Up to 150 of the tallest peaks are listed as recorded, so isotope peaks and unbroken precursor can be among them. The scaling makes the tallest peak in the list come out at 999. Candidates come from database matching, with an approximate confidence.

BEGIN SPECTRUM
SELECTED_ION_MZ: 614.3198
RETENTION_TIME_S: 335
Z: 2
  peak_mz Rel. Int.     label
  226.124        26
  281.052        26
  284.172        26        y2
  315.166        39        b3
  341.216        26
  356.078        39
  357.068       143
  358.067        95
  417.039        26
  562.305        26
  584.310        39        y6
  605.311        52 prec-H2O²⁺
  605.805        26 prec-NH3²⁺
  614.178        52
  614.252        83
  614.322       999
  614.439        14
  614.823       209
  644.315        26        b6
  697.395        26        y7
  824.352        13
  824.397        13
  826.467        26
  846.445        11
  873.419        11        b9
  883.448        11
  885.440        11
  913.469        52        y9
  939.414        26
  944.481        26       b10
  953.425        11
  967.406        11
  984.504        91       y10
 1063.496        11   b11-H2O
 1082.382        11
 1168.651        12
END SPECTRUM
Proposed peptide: DKASELSAAAHK
Conf.: almost certain
Mods: none
Chemical formula: C51H86N16O19
Error: -0.4 ppm
Matched intensity: 18%
Bond coverage: 6 of 11
Observed mass: 1226.625 Da
Residues whose order the peaks leave open: D1-K2, S4-E5, S7-A9, H11-K12

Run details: Recorded for this sample: organism: Schwanniomyces etchellsii; strain: CECT 11406; material: yeast cells. Digestion protease: trypsin. Acquisition instrument: TripleTOF 6600+.